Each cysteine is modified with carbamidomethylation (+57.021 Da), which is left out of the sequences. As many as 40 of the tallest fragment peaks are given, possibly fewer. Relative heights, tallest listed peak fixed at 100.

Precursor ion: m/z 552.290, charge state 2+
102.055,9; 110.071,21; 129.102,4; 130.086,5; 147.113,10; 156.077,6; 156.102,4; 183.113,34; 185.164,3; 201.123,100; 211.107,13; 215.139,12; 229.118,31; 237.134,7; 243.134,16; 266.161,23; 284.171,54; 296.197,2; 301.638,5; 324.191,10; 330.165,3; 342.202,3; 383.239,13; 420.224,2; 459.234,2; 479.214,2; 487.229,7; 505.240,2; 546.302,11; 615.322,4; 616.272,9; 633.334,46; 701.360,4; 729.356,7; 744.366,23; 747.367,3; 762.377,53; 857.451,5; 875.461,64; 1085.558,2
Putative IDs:
* EVLESYVHK (99%)
Modified residues: none | Molecular formula: C50H78N12O16 | Calculated monoisotopic mass: 1102.5659 Da | Matched intensity: 87% | Bond coverage: 7 of 8 | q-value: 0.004 | Observed mass: 1102.565 Da | Stretches of unproven order: E1-V2
Assignments: 147.113 (y1+); 284.171 (y2+); 383.239 (y3+); 546.302 (y4+); 633.334 (y5+); 762.377 (y6+); 875.461 (y7+); 229.118 (b2+); 342.202 (b3+); 129.102 (y1-H2O+); 130.086 (y1-NH3+); 266.161 (y2-H2O+); 615.322 (y5-H2O+); 744.366 (y6-H2O+); 857.451 (y7-H2O+); 211.107 (b2-H2O+); 324.191 (b3-H2O+); 102.055 (a1+); 201.123 (a2+); 215.139 (int. LE-CO); 237.134 (int. VH); 243.134 (int. LE); 330.165 (int. LES); 479.214 (int. ESYV); 487.229 (int. SYVH); 110.071 (imm H)

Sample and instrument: In terms of species, the sample is from Xenopus laevis. Sample conditions: material: calvaria bone (frontoparietal); time: stage NF60 (metamorphic tadpole). The proteins underwent trypsin digestion. These spectra were measured on Q Exactive HF-X. Peaks come from MaxQuant's processed lists, in which most multiply charged fragments are given as 1+.